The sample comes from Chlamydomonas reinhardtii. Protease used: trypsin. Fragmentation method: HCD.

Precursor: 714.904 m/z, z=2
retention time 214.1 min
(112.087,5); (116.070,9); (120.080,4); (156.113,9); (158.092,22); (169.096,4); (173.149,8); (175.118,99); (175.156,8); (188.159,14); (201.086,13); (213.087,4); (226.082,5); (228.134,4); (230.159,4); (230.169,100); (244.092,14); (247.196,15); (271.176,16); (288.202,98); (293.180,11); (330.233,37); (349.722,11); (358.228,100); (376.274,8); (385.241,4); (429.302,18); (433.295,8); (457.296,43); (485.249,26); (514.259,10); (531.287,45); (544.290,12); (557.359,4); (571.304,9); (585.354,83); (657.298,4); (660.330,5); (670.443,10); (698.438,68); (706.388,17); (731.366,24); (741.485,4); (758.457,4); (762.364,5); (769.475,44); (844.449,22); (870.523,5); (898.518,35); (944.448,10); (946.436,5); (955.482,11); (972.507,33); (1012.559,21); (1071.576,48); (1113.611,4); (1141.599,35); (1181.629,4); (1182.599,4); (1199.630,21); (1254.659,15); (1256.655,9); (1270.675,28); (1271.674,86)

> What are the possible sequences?
1. [TMT6plex]-QVQLAENEIR, 99%

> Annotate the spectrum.
112.087 R-NH3 immonium, 158.092 y1-NH3+, 175.118 y1+, 201.086 int AE, 226.082 int EN-H2O, 228.134 int VQ, 230.169 intact tag, 244.092 int EN, 271.176 y2-NH3+, 288.202 y2+, 330.233 a1+, 358.228 b1+, 429.302 a2+, 457.296 b2+, 514.259 y4-NH3+, 531.287 y4+, 557.359 a3+, 585.354 b3+, 660.330 y5+, 670.443 a4+, 698.438 b4+, 706.388 p-NH3++, 731.366 y6+, 769.475 b5+, 844.449 y7+, 870.523 a6+, 898.518 b6+, 955.482 y8-NH3+, 972.507 y8+, 1012.559 b7+, 1071.576 y9+, 1113.611 a8+, 1141.599 b8+

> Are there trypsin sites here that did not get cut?
No.

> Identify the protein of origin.
Serine/threonine-protein phosphatase (CHLRE_06g292550v5, Q9XGU3), residues 24 to 33.

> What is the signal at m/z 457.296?
The signal at m/z 457.296 corresponds to b2+, namely the first 2 residues (QV), charge 1+.

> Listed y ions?
y1, y2, y4, y5, y6, y7, y8 and y9.